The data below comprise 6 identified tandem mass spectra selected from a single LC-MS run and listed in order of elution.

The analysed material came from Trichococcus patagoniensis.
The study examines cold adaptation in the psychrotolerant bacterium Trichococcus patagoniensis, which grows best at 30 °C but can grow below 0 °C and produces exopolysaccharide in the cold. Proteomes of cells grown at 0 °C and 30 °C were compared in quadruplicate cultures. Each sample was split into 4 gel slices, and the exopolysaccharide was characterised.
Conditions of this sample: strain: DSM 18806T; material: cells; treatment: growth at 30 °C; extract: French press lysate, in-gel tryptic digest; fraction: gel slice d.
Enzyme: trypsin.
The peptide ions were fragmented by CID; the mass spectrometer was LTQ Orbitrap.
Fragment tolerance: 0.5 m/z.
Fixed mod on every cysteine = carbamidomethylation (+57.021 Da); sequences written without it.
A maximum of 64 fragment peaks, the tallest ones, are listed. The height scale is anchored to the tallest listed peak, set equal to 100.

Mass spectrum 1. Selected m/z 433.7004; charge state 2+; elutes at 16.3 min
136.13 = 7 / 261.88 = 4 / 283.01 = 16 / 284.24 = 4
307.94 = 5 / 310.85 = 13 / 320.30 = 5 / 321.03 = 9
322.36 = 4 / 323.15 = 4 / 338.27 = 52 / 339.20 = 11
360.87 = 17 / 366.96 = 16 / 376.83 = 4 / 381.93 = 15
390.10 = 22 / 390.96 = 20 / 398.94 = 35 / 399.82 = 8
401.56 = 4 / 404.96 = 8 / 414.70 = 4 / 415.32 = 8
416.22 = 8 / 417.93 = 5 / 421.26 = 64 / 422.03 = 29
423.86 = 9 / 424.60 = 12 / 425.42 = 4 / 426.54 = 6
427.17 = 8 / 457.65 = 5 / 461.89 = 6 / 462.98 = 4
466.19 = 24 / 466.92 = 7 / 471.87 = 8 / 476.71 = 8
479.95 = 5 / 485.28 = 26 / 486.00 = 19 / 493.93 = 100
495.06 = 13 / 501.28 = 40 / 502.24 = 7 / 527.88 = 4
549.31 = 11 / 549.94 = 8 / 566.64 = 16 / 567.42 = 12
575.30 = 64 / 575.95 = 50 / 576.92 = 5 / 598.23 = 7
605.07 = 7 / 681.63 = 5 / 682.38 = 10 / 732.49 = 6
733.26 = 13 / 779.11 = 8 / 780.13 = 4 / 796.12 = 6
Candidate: SM[+15.9949]GITVQD - 90%
Molecular formula: C34H59N9O15S
Bonds covered: 5 of 7
Explained peaks:
m/z 261.88: y2
m/z 360.87: y3
m/z 404.96: b4
m/z 424.60: p-H2O(2+)
m/z 575.30: y5
m/z 733.26: b7

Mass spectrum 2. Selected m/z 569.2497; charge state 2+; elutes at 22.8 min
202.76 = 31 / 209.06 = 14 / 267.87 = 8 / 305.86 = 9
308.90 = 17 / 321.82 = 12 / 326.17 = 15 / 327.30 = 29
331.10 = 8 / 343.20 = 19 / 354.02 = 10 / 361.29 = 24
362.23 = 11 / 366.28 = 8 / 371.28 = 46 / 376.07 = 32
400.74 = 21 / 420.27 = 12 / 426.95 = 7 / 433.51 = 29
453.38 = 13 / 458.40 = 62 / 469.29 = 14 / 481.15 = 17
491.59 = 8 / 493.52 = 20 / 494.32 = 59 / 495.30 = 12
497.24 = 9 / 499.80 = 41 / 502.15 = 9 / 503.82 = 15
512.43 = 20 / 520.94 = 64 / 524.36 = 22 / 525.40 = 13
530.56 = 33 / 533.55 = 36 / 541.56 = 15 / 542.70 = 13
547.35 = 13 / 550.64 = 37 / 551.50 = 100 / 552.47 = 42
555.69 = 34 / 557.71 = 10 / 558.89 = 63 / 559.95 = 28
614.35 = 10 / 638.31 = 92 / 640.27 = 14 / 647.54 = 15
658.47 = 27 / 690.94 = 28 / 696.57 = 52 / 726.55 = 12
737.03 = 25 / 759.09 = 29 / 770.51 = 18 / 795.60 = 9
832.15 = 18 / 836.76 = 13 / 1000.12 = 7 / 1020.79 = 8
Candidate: [-17.0265]-QASMVSASDMK - 85%
Molecular formula: C45H76N12O18S2
Bonds covered: 3 of 10
Explained peaks:
m/z 551.50: y5
m/z 552.47: y5 iso1
m/z 638.31: y6
m/z 640.27: b7-H2O
m/z 658.47: b7

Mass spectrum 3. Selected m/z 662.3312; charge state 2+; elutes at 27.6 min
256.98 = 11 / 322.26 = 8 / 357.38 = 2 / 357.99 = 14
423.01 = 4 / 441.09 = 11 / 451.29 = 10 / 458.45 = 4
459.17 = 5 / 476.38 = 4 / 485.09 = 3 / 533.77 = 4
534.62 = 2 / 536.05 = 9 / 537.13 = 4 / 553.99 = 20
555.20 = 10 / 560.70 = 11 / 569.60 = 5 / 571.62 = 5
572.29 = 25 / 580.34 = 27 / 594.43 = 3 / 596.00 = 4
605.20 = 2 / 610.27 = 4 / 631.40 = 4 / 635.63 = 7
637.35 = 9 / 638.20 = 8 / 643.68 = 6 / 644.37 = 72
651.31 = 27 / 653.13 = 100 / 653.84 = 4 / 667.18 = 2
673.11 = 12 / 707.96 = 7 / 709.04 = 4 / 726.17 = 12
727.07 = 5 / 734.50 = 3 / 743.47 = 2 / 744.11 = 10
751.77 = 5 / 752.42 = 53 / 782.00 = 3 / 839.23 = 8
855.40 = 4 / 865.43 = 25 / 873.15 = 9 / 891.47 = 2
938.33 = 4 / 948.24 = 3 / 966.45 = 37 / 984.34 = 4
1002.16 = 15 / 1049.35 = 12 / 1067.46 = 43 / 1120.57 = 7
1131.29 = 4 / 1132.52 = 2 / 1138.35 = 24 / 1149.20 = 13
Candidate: NAATTLTAEEFR - 99%
Molecular formula: C56H90N16O21
Bonds covered: 11 of 11
Explained peaks:
m/z 256.98: b3
m/z 322.26: y2
m/z 357.99: b4
m/z 441.09: b5-H2O
m/z 451.29: y3
m/z 459.17: b5
m/z 560.70: y10-H2O(2+)
m/z 572.29: b6
m/z 580.34: y4
m/z 605.20: y11(2+)
m/z 651.31: y5
m/z 653.13: p-H2O(2+)
m/z 673.11: b7
m/z 726.17: b8-H2O
m/z 727.07: b8-H2O iso1
m/z 744.11: b8
m/z 752.42: y6
m/z 855.40: b9-H2O
m/z 865.43: y7
m/z 873.15: b9
m/z 948.24: y8-H2O
m/z 966.45: y8
m/z 984.34: b10-H2O
m/z 1002.16: b10
m/z 1049.35: y9-H2O
m/z 1067.46: y9
m/z 1120.57: y10-H2O
m/z 1131.29: b11-H2O
m/z 1138.35: y10
m/z 1149.20: b11

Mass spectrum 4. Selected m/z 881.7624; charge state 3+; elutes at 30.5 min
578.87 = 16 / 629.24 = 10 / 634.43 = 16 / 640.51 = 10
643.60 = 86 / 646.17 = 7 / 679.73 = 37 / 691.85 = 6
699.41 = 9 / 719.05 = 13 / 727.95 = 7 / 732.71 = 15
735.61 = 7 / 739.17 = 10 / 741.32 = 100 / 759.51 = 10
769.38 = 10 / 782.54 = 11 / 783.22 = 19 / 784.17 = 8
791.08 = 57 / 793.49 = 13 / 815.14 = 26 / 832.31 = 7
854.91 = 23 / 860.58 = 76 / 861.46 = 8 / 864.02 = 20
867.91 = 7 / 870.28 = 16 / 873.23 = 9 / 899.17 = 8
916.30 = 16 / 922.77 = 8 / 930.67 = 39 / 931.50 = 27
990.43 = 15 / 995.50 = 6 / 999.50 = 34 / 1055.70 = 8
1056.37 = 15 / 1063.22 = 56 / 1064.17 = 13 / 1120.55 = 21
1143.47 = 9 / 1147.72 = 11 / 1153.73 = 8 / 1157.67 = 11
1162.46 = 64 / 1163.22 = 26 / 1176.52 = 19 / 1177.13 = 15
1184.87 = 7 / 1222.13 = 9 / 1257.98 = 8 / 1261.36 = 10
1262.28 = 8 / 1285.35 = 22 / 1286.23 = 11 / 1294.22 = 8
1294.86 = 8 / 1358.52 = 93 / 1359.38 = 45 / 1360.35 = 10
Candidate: M[+15.9949]KQEIHPNYQPVVFM[+15.9949]DTTTGFK - 99%
Molecular formula: C118H179N29O36S2
Bonds covered: 11 of 21
Explained peaks:
m/z 643.60: b10(2+)
m/z 646.17: b5
m/z 679.73: y12(2+)
m/z 691.85: b11(2+)
m/z 741.32: b12(2+)
m/z 769.38: y7
m/z 783.22: b6
m/z 784.17: b6 iso1
m/z 791.08: b13(2+)
m/z 899.17: y8-NH3
m/z 916.30: y8
m/z 930.67: y16(2+)
m/z 995.50: b16(2+)
m/z 999.50: y17(2+)
m/z 1056.37: y18(2+)
m/z 1063.22: y9
m/z 1064.17: y9 iso1
m/z 1120.55: y19(2+)
m/z 1162.46: y10
m/z 1261.36: y11
m/z 1262.28: y11 iso1
m/z 1285.35: b10
m/z 1286.23: b10 iso1
m/z 1358.52: y12
m/z 1359.38: y12 iso1

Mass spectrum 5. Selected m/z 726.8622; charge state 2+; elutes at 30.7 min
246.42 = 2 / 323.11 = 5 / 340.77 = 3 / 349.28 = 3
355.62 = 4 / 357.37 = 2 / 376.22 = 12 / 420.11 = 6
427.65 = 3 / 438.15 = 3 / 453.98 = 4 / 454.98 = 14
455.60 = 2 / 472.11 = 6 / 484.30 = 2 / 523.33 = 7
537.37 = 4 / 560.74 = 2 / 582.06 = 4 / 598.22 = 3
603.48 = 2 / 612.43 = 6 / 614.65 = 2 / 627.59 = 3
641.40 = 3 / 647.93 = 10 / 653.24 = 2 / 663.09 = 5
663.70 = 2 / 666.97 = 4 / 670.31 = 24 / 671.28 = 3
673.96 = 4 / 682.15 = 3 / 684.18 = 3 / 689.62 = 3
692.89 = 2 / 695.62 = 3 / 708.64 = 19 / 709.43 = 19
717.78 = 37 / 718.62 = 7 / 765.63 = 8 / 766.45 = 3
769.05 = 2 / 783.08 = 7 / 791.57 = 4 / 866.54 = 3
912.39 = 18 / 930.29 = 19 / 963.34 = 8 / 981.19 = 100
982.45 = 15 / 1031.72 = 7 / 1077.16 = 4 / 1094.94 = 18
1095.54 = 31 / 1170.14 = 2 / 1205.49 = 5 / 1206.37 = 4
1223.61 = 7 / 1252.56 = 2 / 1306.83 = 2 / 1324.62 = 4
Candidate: GTAQNPDVFFQTK - 99%
Molecular formula: C65H97N17O21
Bonds covered: 8 of 12
Explained peaks:
m/z 376.22: y3
m/z 454.98: b5-NH3
m/z 472.11: b5
m/z 523.33: y4
m/z 612.43: y10(2+)
m/z 647.93: y11(2+)
m/z 653.24: y5-NH3
m/z 670.31: y5
m/z 671.28: y5 iso1
m/z 684.18: b7
m/z 717.78: p-H2O(2+)
m/z 866.54: y7-H2O
m/z 912.39: b9-H2O
m/z 930.29: b9
m/z 963.34: y8-H2O
m/z 981.19: y8
m/z 1095.54: y9
m/z 1223.61: y10

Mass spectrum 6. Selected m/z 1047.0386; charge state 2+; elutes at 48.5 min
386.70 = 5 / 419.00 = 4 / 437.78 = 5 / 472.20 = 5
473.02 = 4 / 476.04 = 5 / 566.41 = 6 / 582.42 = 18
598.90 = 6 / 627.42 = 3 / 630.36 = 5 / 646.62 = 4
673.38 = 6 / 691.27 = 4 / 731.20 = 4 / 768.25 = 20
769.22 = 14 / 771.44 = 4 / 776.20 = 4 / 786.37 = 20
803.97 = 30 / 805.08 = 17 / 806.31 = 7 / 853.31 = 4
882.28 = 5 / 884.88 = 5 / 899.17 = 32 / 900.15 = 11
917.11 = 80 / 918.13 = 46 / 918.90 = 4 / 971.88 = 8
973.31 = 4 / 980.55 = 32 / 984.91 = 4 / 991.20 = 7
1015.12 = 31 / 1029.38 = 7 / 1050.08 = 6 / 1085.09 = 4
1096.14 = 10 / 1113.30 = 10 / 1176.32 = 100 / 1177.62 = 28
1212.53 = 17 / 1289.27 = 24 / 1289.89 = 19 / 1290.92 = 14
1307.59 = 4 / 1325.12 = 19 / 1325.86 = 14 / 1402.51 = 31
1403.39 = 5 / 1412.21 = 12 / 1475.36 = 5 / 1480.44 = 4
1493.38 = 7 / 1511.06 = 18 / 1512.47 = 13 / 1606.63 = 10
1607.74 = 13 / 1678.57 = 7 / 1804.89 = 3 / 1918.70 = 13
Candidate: TADQAGM[+15.9949]IIPVVISVYEDR - 99%
Molecular formula: C91H149N23O31S
Bonds covered: 9 of 18
Explained peaks:
m/z 419.00: y3
m/z 691.27: b7
m/z 768.25: y6
m/z 776.20: a8
m/z 786.37: b8-H2O
m/z 803.97: y14(2+) or b8
m/z 899.17: b9-H2O
m/z 900.15: b9-H2O iso1
m/z 917.11: b9
m/z 918.13: b9 iso1
m/z 980.55: y8
m/z 1113.30: b11
m/z 1176.32: y10
m/z 1212.53: b12
m/z 1289.27: y11
m/z 1307.59: b13-H2O
m/z 1402.51: y12
m/z 1403.39: y12 iso1
m/z 1606.63: y14
m/z 1918.70: b18